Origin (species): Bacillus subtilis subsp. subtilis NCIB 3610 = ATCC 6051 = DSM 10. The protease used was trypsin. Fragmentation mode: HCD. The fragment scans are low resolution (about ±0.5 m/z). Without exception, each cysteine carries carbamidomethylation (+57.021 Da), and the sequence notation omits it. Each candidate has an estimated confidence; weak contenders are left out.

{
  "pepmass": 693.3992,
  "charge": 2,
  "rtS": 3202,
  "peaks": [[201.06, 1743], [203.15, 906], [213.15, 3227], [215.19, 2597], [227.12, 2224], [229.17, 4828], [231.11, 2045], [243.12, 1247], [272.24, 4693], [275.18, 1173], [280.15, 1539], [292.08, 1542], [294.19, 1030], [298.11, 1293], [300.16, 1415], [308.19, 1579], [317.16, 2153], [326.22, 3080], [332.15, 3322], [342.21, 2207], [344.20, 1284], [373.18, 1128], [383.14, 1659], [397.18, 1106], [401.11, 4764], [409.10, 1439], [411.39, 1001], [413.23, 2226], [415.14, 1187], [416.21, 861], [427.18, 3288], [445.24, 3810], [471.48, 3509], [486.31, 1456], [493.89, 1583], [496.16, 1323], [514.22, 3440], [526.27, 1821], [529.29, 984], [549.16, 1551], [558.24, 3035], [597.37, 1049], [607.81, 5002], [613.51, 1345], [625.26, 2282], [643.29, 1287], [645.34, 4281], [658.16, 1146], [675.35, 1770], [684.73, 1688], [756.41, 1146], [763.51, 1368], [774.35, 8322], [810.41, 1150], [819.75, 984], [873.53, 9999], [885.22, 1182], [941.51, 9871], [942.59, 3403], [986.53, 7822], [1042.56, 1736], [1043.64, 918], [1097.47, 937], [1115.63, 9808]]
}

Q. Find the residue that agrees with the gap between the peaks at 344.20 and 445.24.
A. Observed difference: 101.04. Matching residue: threonine (T). Residue mass: 101.05.

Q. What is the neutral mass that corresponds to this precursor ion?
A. The calculation (m/z − 1.00728) × 2 returns 1384.784 Da.

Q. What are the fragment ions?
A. 317.16: y3 +GKI; 529.29: y5 +LV; 941.51: y9; 471.48: y9(2+); 1042.56: y10 +T; 231.11: b2 +ET; 344.20: b3 +L; 445.24: b4 +T; 243.12: y2-NH3; 300.16: y3-NH3; 213.15: b2-H2O; 326.22: b3-H2O; 427.18: b4-H2O; 203.15: a2; 514.22: a5; 942.59: y9 isotope; 1043.64: y10 isotope

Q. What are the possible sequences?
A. {"ETLTPSLDLVGKI": "98%"}

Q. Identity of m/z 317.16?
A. m/z 317.16 = y3; the last 3 residues (GKI), charge 1+.

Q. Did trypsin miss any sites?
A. 1, located after K12.

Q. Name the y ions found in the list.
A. y3, y5, y9 and y10.

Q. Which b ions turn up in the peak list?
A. b2, b3 and b4.